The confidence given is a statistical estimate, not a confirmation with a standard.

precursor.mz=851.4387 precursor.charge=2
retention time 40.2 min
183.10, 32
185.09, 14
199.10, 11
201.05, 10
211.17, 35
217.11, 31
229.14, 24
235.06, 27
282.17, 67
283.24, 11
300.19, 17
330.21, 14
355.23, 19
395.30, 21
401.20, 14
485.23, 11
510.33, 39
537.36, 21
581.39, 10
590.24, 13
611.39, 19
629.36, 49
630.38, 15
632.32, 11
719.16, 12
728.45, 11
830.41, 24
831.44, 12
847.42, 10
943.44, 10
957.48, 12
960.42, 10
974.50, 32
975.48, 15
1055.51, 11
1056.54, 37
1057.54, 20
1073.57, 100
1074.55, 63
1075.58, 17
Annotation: 235.06 = y2 +DT, 629.36 = y6, 728.45 = y7 +V, 957.48 = y9 +DN, 355.23 = b3 +ILQ, 974.50 = b8, 1073.57 = b9 +V, 217.11 = y2-H2O, 330.21 = y3-H2O, 401.20 = y4-H2O, 611.39 = y6-H2O, 581.39 = b5-NH3, 1055.51 = b9-H2O, 1056.54 = b9-NH3, 199.10 = a2, 630.38 = y6 iso1, 975.48 = b8 iso1, 1057.54 = b9-NH3 iso1, 1074.55 = b9 iso1
Best hit: ILQENFDNVPIALDT, tentative, 45%; or LLQENFDNVPIALDT, tentative, 45%

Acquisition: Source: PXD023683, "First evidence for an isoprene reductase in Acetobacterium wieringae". Recorded for this sample: organism: enrichment culture (Acetobacterium wieringae and Comamonas sp.); material: cells; medium: H2/bicarbonate minimal medium; treatment: no isoprene; time: 10 days. The sample was digested using trypsin. Mass spectrometer Orbitrap Fusion Lumos, fragmentation HCD. Fragment tolerance: 0.5 m/z.